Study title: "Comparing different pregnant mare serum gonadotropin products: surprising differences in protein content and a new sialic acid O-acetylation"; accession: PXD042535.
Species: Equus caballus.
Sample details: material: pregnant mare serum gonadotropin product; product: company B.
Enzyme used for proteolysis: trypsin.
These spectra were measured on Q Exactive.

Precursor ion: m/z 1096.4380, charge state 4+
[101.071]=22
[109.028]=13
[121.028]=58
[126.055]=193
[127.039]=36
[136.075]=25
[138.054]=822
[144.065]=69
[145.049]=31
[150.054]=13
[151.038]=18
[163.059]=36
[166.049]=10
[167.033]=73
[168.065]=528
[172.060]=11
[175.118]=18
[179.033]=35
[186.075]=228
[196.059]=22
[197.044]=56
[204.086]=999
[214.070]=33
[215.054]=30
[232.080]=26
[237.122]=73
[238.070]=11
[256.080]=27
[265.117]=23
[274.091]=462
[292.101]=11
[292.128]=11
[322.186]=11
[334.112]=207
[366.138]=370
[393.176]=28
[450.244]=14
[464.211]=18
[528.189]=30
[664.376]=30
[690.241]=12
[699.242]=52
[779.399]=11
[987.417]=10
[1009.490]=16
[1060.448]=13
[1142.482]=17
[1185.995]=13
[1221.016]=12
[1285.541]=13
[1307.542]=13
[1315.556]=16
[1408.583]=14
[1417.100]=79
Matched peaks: {"y1 +R": 175.118, "y2 +F": 322.186, "y3 +Q": 450.244, "y5 +TI": 664.376, "y6 +D": 779.399, "y8 +TE": 1009.490, "b2 +TY": 265.117, "b3 +Q": 393.176, "b4 +A": 464.211, "a2": 237.122, "HexNAc fragment": 138.054, "HexNAc fragment": 144.065, "HexNAc-2H2O": 168.065, "HexNAc-H2O": 186.075, "HexNAc": 204.086, "NeuAc-H2O": 274.091, "NeuAc": 292.101, "HexHexNAc": 366.138, "Hex2HexNAc": 528.189, "Y0²⁺": 1315.556, "Y1²⁺": 1417.100, "internal-YQ": 292.128, "Q immonium": 101.071, "Y immonium": 136.075}
Sequence: TYQASYFYC(cam)DAN(HexNAc4Hex4NeuAc1)HTEDTIQFR isolated at M+1
Confidence: 0.90
Elemental formula: C183H269N35O87S
Calculated mass: 4380.7422 Da
Explained intensity: 78%
Protein match: Lipocalin/cytosolic fatty-acid binding domain-containing protein (LOC100050100, A0A9L0RPN5)
Position in protein: 61-81
Protein's organism: Equus caballus
Residues the ladder does not order: T1-Y2, S5-H13, T14-E15, T17-I18